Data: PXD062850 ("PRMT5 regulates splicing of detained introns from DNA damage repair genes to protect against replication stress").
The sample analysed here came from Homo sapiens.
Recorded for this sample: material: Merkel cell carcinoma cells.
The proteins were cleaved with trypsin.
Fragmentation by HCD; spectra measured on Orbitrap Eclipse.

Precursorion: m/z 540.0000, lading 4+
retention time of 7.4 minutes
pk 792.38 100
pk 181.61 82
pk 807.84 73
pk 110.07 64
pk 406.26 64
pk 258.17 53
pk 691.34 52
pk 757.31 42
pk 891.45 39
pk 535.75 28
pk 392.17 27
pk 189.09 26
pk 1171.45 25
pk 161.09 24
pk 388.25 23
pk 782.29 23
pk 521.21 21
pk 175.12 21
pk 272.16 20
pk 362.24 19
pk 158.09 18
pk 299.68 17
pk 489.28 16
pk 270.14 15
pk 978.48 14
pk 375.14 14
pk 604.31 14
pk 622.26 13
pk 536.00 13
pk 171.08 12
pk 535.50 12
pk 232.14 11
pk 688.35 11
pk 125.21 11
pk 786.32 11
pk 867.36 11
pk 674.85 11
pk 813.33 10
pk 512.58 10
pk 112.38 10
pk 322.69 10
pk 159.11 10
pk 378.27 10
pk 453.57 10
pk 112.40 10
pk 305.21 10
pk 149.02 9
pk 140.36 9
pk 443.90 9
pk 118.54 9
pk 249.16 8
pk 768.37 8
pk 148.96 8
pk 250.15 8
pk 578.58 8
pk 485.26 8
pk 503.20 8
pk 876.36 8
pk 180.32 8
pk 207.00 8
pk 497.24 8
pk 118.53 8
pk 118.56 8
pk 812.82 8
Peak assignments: [(175.12, "y1+ +R"), (232.14, "y2+ +G"), (392.17, "y3+ +C(+57.02)"), (521.21, "y4+ +E"), (622.26, "y5+ +T"), (782.29, "y6+ +C(+57.02)"), (1171.45, "y9+ +PYE"), (757.31, "y12++ +GER"), (807.84, "y13++ +T"), (876.36, "y14++ +H"), (406.26, "b1+ +(+304.21)-T"), (272.16, "b2++ +H"), (322.69, "b3++ +T"), (688.35, "b9++"), (768.37, "b10++ +C(+57.02)"), (512.58, "b10+++"), (158.09, "y1-NH3+"), (375.14, "y3-NH3+"), (503.20, "y4-H2O+"), (867.36, "y14-H2O++"), (485.26, "b6-NH3++"), (378.27, "a1+"), (535.50, "prec-H2O++++"), (535.75, "prec-NH3++++"), (110.07, "immonium H"), (305.21, "cleaved tag"), (536.00, "prec-NH3++++ iso1")]
Interpretation: (+304.21)-THTGERPYEC(+57.02)TEC(+57.02)GR
Certainty: 0.99
Alternative assignments: none close
Modifications: a TMTpro tag on the N-terminus, carbamidomethylation on C10 and carbamidomethylation on C13
Mass error: +0.4 ppm
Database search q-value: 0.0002
Taxon: Homo sapiens
Measured neutral mass: 2155.971 Da